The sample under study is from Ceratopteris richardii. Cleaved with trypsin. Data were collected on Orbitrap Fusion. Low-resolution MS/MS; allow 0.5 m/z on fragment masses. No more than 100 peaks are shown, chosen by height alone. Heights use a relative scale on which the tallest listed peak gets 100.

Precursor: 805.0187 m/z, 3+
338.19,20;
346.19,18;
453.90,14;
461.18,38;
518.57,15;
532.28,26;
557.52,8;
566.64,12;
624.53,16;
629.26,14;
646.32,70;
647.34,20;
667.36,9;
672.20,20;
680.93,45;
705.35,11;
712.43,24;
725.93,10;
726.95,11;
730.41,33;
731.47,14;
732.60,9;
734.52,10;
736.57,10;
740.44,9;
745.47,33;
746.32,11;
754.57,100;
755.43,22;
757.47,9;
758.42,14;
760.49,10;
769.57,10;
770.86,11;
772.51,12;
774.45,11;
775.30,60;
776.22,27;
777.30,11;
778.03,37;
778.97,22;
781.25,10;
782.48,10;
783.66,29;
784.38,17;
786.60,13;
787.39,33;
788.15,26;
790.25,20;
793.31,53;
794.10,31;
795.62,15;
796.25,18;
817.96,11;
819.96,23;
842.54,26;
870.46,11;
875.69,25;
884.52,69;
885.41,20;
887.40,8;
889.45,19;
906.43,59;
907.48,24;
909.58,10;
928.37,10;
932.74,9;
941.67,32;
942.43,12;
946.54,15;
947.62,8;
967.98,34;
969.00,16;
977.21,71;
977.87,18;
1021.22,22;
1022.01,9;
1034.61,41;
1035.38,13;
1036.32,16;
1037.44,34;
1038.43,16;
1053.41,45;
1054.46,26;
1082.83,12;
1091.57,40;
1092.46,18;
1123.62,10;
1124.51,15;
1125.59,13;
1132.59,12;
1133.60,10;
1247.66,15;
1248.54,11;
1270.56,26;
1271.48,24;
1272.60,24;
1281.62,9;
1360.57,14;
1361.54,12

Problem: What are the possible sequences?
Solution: ESRPFISEGEDLM[Oxidation]MENADNGR (high, 98%)

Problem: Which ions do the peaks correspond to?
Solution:
  346.19 y(3)
  453.90 y(8)++
  461.18 y(4)
  532.28 y(5)
  624.53 b(11)++
  629.26 y(6)-NH3
  646.32 y(6)
  647.34 y(6) isotope
  680.93 b(12)++
  712.43 b(6)-H2O
  730.41 b(6)
  731.47 b(6) isotope
  734.52 y(13)++
  745.47 b(13)-H2O++
  754.57 b(13)++
  775.30 y(7)
  776.22 y(7) isotope
  819.96 b(14)++
  842.54 y(15)++
  884.52 b(15)++
  906.43 y(8)
  907.48 y(8) isotope
  941.67 b(16)++
  946.54 b(8)
  947.62 b(8) isotope
  967.98 b(17)-H2O++
  977.21 b(17)++
  1021.22 y(18)++
  1034.61 b(18)++
  1053.41 y(9)
  1054.46 y(9) isotope
  1091.57 b(19)++
  1132.59 b(10)
  1133.60 b(10) isotope
  1247.66 b(11)
  1248.54 b(11) isotope
  1281.62 y(11)
  1360.57 b(12)
  1361.54 b(12) isotope

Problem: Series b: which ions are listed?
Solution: b6, b8, b10, b11, b12, b13, b14, b15, b16, b17, b18 and b19.